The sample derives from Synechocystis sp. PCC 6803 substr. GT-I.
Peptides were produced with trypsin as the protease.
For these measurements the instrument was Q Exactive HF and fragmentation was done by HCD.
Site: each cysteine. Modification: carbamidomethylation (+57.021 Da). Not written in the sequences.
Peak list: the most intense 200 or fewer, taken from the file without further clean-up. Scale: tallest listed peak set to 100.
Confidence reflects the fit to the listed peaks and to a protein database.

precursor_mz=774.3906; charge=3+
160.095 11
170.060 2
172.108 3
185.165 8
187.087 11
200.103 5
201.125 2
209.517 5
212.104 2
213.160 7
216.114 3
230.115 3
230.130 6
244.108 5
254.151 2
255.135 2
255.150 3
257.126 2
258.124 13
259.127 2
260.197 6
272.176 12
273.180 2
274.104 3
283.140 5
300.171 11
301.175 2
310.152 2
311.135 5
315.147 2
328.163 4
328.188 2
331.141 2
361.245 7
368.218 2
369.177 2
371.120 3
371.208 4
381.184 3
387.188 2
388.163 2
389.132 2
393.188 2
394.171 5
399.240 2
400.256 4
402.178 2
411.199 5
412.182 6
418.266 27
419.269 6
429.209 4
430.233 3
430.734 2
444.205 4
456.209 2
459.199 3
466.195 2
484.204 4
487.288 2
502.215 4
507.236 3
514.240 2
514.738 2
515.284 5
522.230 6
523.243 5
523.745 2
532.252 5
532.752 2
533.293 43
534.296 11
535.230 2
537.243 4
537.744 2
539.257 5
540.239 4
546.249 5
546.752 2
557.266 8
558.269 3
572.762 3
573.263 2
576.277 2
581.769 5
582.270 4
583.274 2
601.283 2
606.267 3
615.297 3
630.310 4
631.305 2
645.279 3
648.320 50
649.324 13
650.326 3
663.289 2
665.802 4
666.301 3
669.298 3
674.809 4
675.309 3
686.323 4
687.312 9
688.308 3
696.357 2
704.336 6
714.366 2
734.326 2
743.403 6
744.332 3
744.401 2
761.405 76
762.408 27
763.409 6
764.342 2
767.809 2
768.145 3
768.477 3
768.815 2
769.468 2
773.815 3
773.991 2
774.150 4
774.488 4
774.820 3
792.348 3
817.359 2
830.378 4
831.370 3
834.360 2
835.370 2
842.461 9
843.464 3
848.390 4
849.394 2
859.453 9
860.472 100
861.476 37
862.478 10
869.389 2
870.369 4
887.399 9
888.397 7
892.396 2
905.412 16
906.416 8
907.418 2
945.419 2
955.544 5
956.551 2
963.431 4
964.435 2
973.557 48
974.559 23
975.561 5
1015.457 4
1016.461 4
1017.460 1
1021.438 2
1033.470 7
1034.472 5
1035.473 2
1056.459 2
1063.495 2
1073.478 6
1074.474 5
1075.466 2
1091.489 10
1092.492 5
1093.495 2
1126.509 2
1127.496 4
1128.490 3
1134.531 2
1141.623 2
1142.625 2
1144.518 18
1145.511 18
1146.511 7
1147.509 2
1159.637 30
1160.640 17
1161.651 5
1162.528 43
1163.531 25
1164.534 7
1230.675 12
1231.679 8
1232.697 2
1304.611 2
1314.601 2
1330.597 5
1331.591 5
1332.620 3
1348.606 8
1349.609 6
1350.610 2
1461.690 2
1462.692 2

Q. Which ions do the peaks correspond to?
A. 860.472 y8, 761.405 y7, 648.320 y6, 973.557 y9, 533.293 y5, 1162.528 b12, 861.476 y8 iso1, 1159.637 y10, 762.408 y7 iso1, 418.266 y4, 1163.531 b12 iso1, 974.559 y9 iso1, 1145.511 b12-NH3, 1144.518 b12-H2O, 1160.640 y10 iso1, 905.412 b10, 649.324 y6 iso1, 258.124 int(WA), 272.176 int(WL-CO), 1230.675 y11, 300.171 int(WL), 534.296 y5 iso1, 1091.489 b11, 862.478 y8 iso2, 887.399 b10-H2O, 842.461 y8-H2O, 687.312 b7-NH3, 185.165 int(LV-CO), 1348.606 b13, 1231.679 y11 iso1, 906.416 b10 iso1, 557.266 b6, 1146.511 b12-NH3 iso1, 213.160 int(LV), 1164.534 b12 iso2, 361.245 y3, 888.397 b10-H2O iso1, 1349.609 b13 iso1, 763.409 y7 iso2, 704.336 b7, 412.182 b5-NH3, 230.130 int(WA-CO), 260.197 y2, 419.269 y4 iso1, 1073.478 b11-H2O, 975.561 y9 iso2, 539.257 b6-H2O, 515.284 y5-H2O, 200.103 b2, 1074.474 b11-H2O iso1, 1330.597 b13-H2O, 311.135 b4-NH3, 1092.492 b11 iso1, 411.199 b5-H2O, 244.108 int(GW), 1161.651 y10 iso2, 955.544 y9-H2O, 1331.591 b13-H2O iso1, 429.209 b5, 328.163 b4, 630.310 y6-H2O, 400.256 y4-H2O, 540.239 b6-NH3, 848.390 b9, 686.323 b7-H2O, 371.208 int(AWL), 830.378 b9-H2O, 444.205 int(WAW), 230.115 int(TQ), 216.114 int(GW-CO), 831.370 b9-NH3, 744.332 b8-NH3, 274.104 int(N(+0.98)GT), 650.326 y6 iso2, 558.269 b6 iso1, 172.108 a2, 843.464 y8-H2O iso1, 399.240 int(WLV), 259.127 int(WA) iso1, 257.126 b3, 212.104 int(TQ-H2O), 1141.623 y10-H2O, 1134.531 a12, 1462.692 b14 iso1, 402.178 int(SGWA), 315.147 int(GWA), 1142.625 y10-H2O iso1, 849.394 b9 iso1, 310.152 b4-H2O, 1093.495 b11 iso2, 273.180 int(WL-CO) iso1, 331.141 int(SGW), 328.188 int(VLD), 1147.509 b12-NH3 iso2, 1063.495 a11, 907.418 b10 iso2, 1461.690 b14, 1350.610 b13 iso2, 389.132 int(DN(+0.98)GT), 956.551 y9-H2O iso1, 388.163 int(GSGW), 387.188 int(N(+0.98)GTL), 201.125 y4-NH3++, 301.175 int(WL) iso1

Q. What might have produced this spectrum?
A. QAGATQFGSGWAWLVLDN(+0.98)GTLK (99%)

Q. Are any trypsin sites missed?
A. It has none.

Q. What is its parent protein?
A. Superoxide dismutase [Fe] (sodB, P77968), residues 118 to 139.

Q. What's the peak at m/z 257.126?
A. The signal at m/z 257.126 corresponds to b3, namely the first 3 residues (QAG), charge 1+.

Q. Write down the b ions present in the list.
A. b2, b3, b4, b5, b6, b7, b9, b10, b11, b12, b13 and b14.